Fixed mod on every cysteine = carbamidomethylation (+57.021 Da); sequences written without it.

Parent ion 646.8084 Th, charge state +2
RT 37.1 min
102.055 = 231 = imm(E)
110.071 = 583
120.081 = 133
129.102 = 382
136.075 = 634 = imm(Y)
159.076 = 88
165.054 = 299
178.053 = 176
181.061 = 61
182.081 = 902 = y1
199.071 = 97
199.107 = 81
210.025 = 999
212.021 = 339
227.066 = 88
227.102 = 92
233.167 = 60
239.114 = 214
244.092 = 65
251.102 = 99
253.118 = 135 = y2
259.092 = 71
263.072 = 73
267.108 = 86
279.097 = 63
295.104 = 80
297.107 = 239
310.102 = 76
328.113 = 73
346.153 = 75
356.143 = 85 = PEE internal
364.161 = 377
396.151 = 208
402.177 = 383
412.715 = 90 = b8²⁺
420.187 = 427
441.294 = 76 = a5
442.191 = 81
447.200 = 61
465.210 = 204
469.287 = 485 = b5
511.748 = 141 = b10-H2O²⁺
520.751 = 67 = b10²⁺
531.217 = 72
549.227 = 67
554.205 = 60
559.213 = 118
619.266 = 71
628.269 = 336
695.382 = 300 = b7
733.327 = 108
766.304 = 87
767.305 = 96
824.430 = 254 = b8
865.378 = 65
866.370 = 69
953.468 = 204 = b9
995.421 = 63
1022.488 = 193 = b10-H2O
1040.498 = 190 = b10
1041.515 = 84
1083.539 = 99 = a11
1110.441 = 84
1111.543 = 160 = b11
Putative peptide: RLGAAPEEESAY, firm, 99%
Theoretical neutral mass: 1291.6044 Da
Precursor error: -1.7 ppm
Explained intensity: 35%
Backbone bonds with an ion: 6 of 11
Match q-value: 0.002
From protein: NSFL1 cofactor p47 (NSFL1C, Q9UNZ2)
Position in protein: 156-167
Species: Homo sapiens

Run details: Sampled organism(s): Homo sapiens. Conditions of this sample: material: prefrontal cortex, sarkosyl-insoluble filament extract; clinical group: FTLD-TDP type C; extract: sarkosyl-insoluble, chymotrypsin digest; fraction: 1. The sample was digested using chymotrypsin. The instrument in this experiment was Q Exactive Plus; ions were fragmented by HCD.